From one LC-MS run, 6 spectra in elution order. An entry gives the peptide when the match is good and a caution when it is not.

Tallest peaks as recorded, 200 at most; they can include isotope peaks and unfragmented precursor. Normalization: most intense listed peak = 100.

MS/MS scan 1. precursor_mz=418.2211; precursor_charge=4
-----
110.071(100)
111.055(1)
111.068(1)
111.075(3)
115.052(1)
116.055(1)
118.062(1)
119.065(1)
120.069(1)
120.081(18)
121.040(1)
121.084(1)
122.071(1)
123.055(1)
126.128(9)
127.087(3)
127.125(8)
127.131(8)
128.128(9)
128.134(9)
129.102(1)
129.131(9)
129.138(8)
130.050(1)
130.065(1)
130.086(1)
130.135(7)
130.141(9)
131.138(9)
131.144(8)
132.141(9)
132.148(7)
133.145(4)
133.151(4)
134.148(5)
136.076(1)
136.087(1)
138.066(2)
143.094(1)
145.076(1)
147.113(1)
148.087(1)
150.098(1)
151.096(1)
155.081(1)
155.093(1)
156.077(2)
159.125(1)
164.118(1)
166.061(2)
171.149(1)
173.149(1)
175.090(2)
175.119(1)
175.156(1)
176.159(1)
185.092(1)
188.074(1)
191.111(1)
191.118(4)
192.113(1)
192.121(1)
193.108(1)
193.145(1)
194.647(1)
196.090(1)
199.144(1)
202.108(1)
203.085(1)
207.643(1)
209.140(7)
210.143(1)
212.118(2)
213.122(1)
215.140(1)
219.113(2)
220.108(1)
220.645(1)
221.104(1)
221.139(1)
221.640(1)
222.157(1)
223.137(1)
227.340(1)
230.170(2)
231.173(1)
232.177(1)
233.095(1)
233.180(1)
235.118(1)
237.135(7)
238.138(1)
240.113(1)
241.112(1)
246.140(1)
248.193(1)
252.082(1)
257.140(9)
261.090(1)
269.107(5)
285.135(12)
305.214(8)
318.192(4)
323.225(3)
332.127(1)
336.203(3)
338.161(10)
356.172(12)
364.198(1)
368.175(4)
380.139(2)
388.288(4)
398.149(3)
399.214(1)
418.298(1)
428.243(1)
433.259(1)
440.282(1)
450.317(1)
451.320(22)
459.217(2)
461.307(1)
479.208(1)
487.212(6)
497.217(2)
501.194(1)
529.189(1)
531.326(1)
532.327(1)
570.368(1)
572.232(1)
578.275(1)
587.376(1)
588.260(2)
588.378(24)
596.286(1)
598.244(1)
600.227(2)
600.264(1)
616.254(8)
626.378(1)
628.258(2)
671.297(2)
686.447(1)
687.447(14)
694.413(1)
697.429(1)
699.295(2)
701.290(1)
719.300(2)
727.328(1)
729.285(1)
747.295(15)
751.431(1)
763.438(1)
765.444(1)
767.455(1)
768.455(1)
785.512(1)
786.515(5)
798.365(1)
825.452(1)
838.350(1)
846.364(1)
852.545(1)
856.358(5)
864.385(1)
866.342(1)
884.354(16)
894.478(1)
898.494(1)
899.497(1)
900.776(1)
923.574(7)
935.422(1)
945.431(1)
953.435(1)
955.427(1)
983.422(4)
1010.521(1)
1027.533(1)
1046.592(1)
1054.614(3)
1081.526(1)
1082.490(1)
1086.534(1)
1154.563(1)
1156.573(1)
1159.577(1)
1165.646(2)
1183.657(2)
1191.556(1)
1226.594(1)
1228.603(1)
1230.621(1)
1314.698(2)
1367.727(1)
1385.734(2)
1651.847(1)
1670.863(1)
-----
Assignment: HFAMEMHVVHK(tmtpro)
Assignment confidence: high, 99%
Formula: C69[13C]7H117N19[15N]2O17S2
Backbone bonds with an ion: 9 of 10
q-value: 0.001
Precursor neutral mass: 1668.855 Da
Residues the ladder does not order: H1-F2
Interpreted peaks:
451.320	y1 +K(tmtpro)
588.378	y2 +H
687.447	y3 +V
786.515	y4 +V
923.574	y5 +H
1054.614	y6 +M
1183.657	y7 +E
1314.698	y8 +M
1385.734	y9 +A
285.135	b2 +HF
356.172	b3 +A
487.212	b4 +M
616.254	b5 +E
747.295	b6 +M
884.354	b7 +H
983.422	b8 +V
1082.490	b9 +V
570.368	y2-H2O
1165.646	y7-H2O
1367.727	y9-H2O
338.161	b3-H2O
598.244	b5-H2O
729.285	b6-H2O
866.342	b7-H2O
257.140	a2
459.217	a4
588.260	a5
719.300	a6
856.358	a7
955.427	a8
171.149	int VV-CO
175.090	int AM-CO
191.118	int FA-CO
199.144	int VV
203.085	int AM
209.140	int HV-CO
219.113	int FA
233.095	int ME-CO
237.135	int HV
241.112	int MH-CO
261.090	int ME
269.107	int MH
332.127	int AME
336.203	int HVV
368.175	int MHV
380.139	int EMH-H2O
398.149	int EMH
497.217	int EMHV
529.189	int MEMH
110.071	Imm-H
120.081	Imm-F
305.214	intact tag
126.128	reporter ion
127.125	reporter ion
127.131	reporter ion
128.128	reporter ion
128.134	reporter ion
129.131	reporter ion
129.138	reporter ion
130.135	reporter ion
130.141	reporter ion
131.138	reporter ion
131.144	reporter ion
132.141	reporter ion
132.148	reporter ion
133.145	reporter ion
133.151	reporter ion
134.148	reporter ion
111.075	Imm-H 13C
121.084	Imm-F 13C
192.121	int FA-CO 13C
210.143	int HV-CO 13C
238.138	int HV 13C

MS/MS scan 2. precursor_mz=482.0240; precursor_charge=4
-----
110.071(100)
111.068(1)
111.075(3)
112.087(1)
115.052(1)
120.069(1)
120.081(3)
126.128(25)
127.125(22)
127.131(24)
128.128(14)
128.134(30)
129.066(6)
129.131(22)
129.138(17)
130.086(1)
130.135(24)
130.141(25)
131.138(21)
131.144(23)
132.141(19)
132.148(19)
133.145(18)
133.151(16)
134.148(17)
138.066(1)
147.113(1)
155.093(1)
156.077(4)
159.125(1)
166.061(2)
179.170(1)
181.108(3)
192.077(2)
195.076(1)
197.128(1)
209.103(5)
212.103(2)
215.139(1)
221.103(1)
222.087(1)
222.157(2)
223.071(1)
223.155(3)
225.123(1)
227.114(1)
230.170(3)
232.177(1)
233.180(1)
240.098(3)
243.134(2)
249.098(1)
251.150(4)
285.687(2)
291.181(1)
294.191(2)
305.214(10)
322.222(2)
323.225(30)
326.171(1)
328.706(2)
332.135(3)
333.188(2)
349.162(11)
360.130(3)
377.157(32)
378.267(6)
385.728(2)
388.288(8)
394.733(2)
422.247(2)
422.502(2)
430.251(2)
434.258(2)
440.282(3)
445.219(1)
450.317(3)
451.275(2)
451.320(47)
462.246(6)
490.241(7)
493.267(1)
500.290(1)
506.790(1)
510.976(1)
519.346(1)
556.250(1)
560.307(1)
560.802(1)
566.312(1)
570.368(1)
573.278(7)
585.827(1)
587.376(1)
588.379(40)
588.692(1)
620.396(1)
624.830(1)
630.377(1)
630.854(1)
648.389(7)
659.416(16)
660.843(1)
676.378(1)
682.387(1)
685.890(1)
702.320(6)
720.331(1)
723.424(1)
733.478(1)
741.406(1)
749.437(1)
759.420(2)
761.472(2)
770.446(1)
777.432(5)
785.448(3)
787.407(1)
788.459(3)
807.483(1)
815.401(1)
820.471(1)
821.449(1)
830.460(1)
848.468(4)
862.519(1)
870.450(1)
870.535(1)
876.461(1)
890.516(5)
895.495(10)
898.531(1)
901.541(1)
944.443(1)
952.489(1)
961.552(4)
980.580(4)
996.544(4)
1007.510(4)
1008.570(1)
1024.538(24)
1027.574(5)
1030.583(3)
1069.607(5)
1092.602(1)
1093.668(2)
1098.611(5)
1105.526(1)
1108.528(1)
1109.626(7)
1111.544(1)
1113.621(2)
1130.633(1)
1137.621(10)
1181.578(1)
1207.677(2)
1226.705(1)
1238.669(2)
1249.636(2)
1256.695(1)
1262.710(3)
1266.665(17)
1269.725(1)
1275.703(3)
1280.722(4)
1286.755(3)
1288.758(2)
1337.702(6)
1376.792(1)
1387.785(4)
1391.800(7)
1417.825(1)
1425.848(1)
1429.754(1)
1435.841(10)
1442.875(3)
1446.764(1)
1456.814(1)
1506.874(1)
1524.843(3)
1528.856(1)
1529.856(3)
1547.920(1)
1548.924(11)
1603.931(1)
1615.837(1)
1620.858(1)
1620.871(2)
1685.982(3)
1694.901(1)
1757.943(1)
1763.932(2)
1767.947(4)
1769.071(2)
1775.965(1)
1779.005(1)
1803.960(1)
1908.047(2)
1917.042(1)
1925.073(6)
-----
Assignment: (tmtpro)-Q(-nh3)QHLTELEAHK(tmtpro)
Assignment confidence: very low, 35%
Other contenders: (tmtpro)-QQ(-nh3)HLTELEAHK(tmtpro) [very low, 35%]
Precursor neutral mass: 1924.067 Da
Interpreted peaks (first sequence):
451.320	y1 +K(tmtpro)
588.379	y2 +H
659.416	y3 +A
788.459	y4 +E
394.733	y4(2+)
901.541	y5 +L
451.275	y5(2+)
1030.583	y6 +E
895.495	b5
1024.538	b6 +E
1137.621	b7 +L
1266.665	b8 +E
1337.702	b9 +A
570.368	y2-H2O
770.446	y4-H2O
385.728	y4-H2O(2+)
506.790	y6-H2O(2+)
1113.621	y7-H2O
1226.705	y8-H2O
682.387	y9-H2O(2+)
1007.510	b6-NH3
560.307	b7-H2O(2+)
560.802	b7-NH3(2+)
1249.636	b8-NH3
624.830	b8-H2O(2+)
660.843	b9-NH3(2+)
996.544	a6
1109.626	a7
1238.669	a8
1925.073	parent
181.108	int AH-CO
197.128	int LT-H2O
209.103	int AH
215.139	int LT
223.155	int HL-CO
225.123	int EL-H2O
243.134	int EL
251.150	int HL
110.071	Imm-H
305.214	intact tag
126.128	reporter ion
127.125	reporter ion
127.131	reporter ion
128.128	reporter ion
128.134	reporter ion
129.131	reporter ion
129.138	reporter ion
130.135	reporter ion
130.141	reporter ion
131.138	reporter ion
131.144	reporter ion
132.141	reporter ion
132.148	reporter ion
133.145	reporter ion
133.151	reporter ion
134.148	reporter ion
111.075	Imm-H 13C

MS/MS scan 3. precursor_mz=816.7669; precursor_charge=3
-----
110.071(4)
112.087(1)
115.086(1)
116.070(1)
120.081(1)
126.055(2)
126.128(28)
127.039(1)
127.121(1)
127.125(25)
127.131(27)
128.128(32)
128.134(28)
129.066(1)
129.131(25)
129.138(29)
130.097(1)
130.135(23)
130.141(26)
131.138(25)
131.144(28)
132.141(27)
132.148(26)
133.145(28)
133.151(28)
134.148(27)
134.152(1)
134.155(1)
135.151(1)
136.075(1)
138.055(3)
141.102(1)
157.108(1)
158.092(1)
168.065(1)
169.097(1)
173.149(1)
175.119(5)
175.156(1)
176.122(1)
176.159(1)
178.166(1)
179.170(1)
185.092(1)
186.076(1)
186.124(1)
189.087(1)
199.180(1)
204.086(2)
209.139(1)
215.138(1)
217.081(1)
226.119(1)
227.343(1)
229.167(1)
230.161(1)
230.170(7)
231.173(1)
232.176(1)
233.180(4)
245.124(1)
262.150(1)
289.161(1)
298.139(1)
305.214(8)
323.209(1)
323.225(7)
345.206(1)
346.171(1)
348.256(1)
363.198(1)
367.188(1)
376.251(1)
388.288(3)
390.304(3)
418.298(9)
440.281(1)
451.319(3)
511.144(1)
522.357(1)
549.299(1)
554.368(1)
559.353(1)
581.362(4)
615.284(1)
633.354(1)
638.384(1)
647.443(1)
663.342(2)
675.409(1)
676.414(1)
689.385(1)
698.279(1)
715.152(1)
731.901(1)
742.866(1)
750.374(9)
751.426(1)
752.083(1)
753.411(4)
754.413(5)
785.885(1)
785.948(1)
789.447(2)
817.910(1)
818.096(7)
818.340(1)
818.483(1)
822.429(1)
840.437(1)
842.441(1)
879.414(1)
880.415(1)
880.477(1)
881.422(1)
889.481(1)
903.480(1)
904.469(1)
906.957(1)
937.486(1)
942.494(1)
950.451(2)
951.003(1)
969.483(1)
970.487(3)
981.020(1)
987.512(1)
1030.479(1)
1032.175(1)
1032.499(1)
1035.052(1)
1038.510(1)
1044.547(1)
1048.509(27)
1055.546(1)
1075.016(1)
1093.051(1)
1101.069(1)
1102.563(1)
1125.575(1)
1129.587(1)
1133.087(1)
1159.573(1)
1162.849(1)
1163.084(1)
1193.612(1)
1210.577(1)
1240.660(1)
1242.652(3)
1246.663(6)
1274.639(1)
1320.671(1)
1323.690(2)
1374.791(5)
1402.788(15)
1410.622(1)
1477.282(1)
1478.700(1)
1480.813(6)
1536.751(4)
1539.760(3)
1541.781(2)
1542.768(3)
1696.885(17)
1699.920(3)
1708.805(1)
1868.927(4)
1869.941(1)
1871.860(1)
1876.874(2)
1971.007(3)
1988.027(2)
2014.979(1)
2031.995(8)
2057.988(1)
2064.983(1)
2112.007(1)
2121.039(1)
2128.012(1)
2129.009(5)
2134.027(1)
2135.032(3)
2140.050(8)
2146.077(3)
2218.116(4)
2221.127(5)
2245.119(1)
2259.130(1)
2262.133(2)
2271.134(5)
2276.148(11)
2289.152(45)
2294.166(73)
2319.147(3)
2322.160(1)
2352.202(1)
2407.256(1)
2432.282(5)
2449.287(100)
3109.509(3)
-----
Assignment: (tmtpro)-LYGDSEK(tmtpro)PAESGGSVTSR
Assignment confidence: fairly high, 90%
Formula: C92[13C]14H172N24[15N]4O37
Backbone bonds with an ion: 14 of 17
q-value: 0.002
Protein: Glutamate decarboxylase 2 (Gad2, Q05683)
Residues: 48-65
Taxon: Rattus norvegicus
Precursor neutral mass: 2447.279 Da
Termini: one end was not made by the enzyme
Residues the ladder does not order: K7-P8, S14-V15
Interpreted peaks:
175.119	y1 +R
262.150	y2 +S
363.198	y3 +T
549.299	y5 +SV
663.342	y7 +GG
750.374	y8 +S
879.414	y9 +E
950.451	y10 +A
418.298	b1 +(tmtpro)-L
581.362	b2 +Y
638.384	b3 +G
753.411	b4 +D
840.437	b5 +S
969.483	b6 +E
157.108	y1-H2O
158.092	y1-NH3
245.124	y2-NH3
346.171	y3-NH3
1030.479	y11-NH3
731.901	y12-NH3(2+)
822.429	b5-H2O
390.304	a1
112.087	Imm-R-NH3
136.075	Imm-Y
305.214	intact tag
126.128	reporter ion
127.121	reporter ion
127.125	reporter ion
127.131	reporter ion
128.128	reporter ion
128.134	reporter ion
129.131	reporter ion
129.138	reporter ion
130.135	reporter ion
130.141	reporter ion
131.138	reporter ion
131.144	reporter ion
132.141	reporter ion
132.148	reporter ion
133.145	reporter ion
133.151	reporter ion
134.148	reporter ion
134.152	reporter ion
134.155	reporter ion
135.151	reporter ion
176.122	y1 13C
880.415	y9 13C

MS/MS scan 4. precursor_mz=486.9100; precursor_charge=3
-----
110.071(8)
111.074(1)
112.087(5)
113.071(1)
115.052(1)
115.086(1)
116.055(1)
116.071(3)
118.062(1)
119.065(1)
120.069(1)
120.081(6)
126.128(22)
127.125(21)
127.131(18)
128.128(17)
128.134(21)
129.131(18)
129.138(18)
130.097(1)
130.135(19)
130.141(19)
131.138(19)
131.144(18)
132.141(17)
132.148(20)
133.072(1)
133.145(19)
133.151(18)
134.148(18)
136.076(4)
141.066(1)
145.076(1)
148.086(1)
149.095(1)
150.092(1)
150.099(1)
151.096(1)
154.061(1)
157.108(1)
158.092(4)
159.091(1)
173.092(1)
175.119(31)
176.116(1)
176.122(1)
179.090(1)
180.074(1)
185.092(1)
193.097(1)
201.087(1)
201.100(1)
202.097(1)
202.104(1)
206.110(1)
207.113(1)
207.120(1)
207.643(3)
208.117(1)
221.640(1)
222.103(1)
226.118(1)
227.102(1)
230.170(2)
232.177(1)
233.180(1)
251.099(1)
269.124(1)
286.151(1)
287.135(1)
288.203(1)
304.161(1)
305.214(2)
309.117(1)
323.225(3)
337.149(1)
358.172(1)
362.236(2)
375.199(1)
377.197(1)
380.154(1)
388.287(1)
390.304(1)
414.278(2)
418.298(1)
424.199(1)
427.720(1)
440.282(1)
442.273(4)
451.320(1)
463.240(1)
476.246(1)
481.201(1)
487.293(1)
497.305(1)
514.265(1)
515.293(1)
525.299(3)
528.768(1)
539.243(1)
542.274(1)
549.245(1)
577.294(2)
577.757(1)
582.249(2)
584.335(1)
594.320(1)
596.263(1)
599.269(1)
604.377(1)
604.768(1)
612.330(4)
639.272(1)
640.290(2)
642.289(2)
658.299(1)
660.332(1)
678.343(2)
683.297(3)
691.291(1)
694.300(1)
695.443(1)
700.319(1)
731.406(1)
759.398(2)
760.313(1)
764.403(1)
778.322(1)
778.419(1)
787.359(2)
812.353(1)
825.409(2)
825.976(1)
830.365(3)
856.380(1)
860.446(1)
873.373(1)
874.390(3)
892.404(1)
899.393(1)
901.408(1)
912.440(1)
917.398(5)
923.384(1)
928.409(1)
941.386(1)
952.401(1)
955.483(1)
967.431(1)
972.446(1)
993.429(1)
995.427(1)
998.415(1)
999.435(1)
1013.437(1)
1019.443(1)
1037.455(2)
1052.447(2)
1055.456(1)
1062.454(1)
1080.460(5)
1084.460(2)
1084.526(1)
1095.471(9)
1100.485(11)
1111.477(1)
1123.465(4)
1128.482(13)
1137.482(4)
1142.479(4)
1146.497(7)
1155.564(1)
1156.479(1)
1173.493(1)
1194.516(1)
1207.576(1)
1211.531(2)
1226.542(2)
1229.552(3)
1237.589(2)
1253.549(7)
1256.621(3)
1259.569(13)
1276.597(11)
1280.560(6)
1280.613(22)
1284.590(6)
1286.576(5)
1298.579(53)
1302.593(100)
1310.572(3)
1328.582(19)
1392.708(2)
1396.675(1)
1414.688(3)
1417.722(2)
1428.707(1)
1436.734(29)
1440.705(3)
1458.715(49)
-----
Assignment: no confident match
Precursor neutral mass: 1457.708 Da

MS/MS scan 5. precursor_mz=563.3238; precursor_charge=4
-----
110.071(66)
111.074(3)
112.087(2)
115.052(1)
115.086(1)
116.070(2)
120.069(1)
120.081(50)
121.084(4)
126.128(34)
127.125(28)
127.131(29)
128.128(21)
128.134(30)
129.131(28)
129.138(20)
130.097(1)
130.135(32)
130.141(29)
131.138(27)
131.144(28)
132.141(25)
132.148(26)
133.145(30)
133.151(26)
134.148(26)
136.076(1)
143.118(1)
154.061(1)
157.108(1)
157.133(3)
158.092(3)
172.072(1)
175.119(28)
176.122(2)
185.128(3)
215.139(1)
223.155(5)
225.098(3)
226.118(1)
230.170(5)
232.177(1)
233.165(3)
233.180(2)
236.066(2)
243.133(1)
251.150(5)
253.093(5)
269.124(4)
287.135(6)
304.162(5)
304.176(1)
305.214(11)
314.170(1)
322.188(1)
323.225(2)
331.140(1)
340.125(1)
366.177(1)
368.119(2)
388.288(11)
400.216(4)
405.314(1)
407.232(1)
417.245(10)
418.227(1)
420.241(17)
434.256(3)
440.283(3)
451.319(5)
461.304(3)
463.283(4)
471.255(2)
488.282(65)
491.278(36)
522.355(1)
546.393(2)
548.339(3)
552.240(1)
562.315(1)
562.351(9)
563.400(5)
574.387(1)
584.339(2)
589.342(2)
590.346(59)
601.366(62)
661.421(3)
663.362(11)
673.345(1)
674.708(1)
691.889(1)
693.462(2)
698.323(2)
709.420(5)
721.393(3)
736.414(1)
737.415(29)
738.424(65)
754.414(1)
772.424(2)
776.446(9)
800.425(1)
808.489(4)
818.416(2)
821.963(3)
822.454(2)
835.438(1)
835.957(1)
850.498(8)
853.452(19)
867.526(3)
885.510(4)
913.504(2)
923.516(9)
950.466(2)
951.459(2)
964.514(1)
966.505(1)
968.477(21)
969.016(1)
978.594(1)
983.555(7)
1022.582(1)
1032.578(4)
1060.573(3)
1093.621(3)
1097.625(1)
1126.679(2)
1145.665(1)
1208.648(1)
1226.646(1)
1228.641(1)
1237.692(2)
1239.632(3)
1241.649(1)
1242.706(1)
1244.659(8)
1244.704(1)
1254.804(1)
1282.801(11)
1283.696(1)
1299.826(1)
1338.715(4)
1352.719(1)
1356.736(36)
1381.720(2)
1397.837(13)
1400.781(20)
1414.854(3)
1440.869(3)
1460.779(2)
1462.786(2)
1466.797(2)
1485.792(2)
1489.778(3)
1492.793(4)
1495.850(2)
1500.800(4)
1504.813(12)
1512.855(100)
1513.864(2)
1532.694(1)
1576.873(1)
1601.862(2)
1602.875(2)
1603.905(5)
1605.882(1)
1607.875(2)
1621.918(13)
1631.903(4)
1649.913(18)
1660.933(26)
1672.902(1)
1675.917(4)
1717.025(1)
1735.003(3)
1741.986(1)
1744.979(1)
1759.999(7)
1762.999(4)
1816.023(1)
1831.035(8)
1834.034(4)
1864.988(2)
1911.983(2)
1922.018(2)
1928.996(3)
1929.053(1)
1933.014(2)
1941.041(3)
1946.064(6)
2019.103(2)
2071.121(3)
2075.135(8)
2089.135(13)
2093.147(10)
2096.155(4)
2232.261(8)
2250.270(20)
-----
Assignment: (tmtpro)-DAVFLK(tmtpro)DN(deam)HLAIER
Assignment confidence: high, 99%
Formula: C89[13C]14H166N22[15N]4O29
Backbone bonds with an ion: 13 of 13
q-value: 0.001
Protein: Band 4.1-like protein 1 (Epb41l1, Q9WTP0)
Residues: 590-603
Taxon: Rattus norvegicus
Precursor neutral mass: 2249.266 Da
Residues the ladder does not order: none
Interpreted peaks:
175.119	y1 +R
304.162	y2 +E
417.245	y3 +I
488.282	y4 +A
601.366	y5 +L
738.424	y6 +H
853.452	y7 +N(deam)
968.477	y8 +D
1400.781	y9 +K(tmtpro)
1660.933	y11 +FL
1759.999	y12 +V
1831.035	y13 +A
420.241	b1 +(tmtpro)-D
491.278	b2 +A
590.346	b3 +V
737.415	b4 +F
850.498	b5 +L
1282.801	b6 +K(tmtpro)
1397.837	b7 +D
1512.855	b8 +N(deam)
1649.913	b9 +H
1762.999	b10 +L
1834.034	b11 +A
157.108	y1-H2O
158.092	y1-NH3
287.135	y2-NH3
400.216	y3-NH3
471.255	y4-NH3
584.339	y5-NH3
721.393	y6-NH3
835.438	y7-H2O
418.227	y7-H2O(2+)
950.466	y8-H2O
691.889	y9-H2O(2+)
821.963	y11-H2O(2+)
822.454	y11-NH3(2+)
1741.986	y12-H2O
1631.903	b9-H2O
1744.979	b10-H2O
1816.023	b11-H2O
463.283	a2
709.420	a4
1254.804	a6
1621.918	a9
1735.003	a10
2250.270	parent
157.133	int LA-CO
185.128	int LA
215.139	int IE-CO
223.155	int HL-CO
225.098	int N(deam)H-CO
243.133	int IE
251.150	int HL
253.093	int N(deam)H
314.170	int AIE
322.188	int HLA
366.177	int N(deam)HL
368.119	int DN(deam)H
546.393	int LK(tmtpro)
548.339	int K(tmtpro)D
661.421	int LK(tmtpro)D
663.362	int K(tmtpro)DN(deam)
693.462	int FLK(tmtpro)
776.446	int LK(tmtpro)DN(deam)
800.425	int K(tmtpro)DN(deam)H
808.489	int FLK(tmtpro)D
110.071	Imm-H
112.087	Imm-R-NH3
120.081	Imm-F
305.214	intact tag
126.128	reporter ion
127.125	reporter ion
127.131	reporter ion
128.128	reporter ion
128.134	reporter ion
129.131	reporter ion
129.138	reporter ion
130.135	reporter ion
130.141	reporter ion
131.138	reporter ion
131.144	reporter ion
132.141	reporter ion
132.148	reporter ion
133.145	reporter ion
133.151	reporter ion
134.148	reporter ion
111.074	Imm-H 13C
121.084	Imm-F 13C
176.122	y1 13C
1513.864	b8 13C

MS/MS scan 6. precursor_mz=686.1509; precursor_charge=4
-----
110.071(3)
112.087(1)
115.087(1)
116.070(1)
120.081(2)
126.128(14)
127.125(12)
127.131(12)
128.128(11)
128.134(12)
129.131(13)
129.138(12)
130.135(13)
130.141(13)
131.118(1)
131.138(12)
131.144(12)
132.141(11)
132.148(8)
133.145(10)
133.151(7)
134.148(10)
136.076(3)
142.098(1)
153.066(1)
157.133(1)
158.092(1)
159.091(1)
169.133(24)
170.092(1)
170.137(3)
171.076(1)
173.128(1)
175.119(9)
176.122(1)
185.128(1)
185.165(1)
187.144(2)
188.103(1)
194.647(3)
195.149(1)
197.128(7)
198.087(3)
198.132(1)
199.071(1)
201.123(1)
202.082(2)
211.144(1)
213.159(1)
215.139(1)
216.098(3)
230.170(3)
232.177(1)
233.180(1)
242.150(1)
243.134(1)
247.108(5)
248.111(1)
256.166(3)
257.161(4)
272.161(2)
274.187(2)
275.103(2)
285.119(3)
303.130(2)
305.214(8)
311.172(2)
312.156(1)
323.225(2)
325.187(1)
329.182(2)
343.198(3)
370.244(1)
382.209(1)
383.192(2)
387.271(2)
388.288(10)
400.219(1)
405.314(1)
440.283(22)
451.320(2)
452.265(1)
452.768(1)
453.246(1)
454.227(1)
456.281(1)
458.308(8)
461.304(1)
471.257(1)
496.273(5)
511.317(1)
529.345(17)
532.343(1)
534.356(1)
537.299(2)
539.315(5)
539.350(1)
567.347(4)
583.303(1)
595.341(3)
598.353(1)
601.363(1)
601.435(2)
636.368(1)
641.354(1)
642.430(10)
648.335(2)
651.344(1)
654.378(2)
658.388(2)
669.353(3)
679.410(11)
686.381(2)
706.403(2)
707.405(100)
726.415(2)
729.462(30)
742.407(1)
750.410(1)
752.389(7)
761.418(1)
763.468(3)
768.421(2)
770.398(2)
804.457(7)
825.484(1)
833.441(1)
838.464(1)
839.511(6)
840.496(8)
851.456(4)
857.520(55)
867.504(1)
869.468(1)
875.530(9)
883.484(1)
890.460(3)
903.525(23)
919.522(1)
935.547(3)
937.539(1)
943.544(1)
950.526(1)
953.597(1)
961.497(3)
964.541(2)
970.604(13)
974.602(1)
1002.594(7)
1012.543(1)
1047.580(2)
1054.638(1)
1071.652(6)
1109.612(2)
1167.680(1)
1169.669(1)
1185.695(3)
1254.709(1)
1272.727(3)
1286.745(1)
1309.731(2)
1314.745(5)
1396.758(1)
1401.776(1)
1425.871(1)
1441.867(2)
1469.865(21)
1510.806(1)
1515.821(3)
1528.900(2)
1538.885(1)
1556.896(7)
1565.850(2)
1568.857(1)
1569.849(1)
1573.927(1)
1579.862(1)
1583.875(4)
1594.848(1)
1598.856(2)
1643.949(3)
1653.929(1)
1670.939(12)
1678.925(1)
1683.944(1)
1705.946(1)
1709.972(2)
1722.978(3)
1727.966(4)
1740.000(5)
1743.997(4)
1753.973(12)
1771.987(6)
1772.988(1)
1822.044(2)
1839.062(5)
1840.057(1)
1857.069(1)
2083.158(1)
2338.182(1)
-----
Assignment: (tmtpro)-Q(-nh3)YK(tmtpro)PVVYSNTIQSLAAIVR
Assignment confidence: medium, 65%
Precursor neutral mass: 2740.574 Da
Interpreted peaks:
175.119	y1 +R
274.187	y2 +V
387.271	y3 +I
458.308	y4 +A
529.345	y5 +A
642.430	y6 +L
729.462	y7 +S
857.520	y8 +Q
970.604	y9 +I
1071.652	y10 +T
1185.695	y11 +N
1272.727	y12 +S
1469.865	b7
1556.896	b8 +S
1670.939	b9 +N
1771.987	b10 +T
158.092	y1-NH3
257.161	y2-NH3
370.244	y3-NH3
839.511	y8-H2O
840.496	y8-NH3
1167.680	y11-H2O
1254.709	y12-H2O
1538.885	b8-H2O
1753.973	b10-H2O
1441.867	a7
1528.900	a8
1743.997	a10
256.166	int LAA
272.161	int SLA
285.119	int SNT-H2O
303.130	int SNT
311.172	int NTI-H2O
325.187	int TIQ-H2O
329.182	int NTI
343.198	int TIQ
400.219	int QSLA
112.087	Imm-R-NH3
136.076	Imm-Y
305.214	intact tag
126.128	reporter ion
127.125	reporter ion
127.131	reporter ion
128.128	reporter ion
128.134	reporter ion
129.131	reporter ion
129.138	reporter ion
130.135	reporter ion
130.141	reporter ion
131.138	reporter ion
131.144	reporter ion
132.141	reporter ion
132.148	reporter ion
133.145	reporter ion
133.151	reporter ion
134.148	reporter ion
176.122	y1 13C
1772.988	b10 13C

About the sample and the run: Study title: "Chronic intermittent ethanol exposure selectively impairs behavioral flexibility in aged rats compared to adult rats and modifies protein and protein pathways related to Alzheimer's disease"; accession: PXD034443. This sample is of Rattus norvegicus origin. The protein sample was treated with trypsin for digestion. Measurements were performed with Q Exactive HF as the instrument.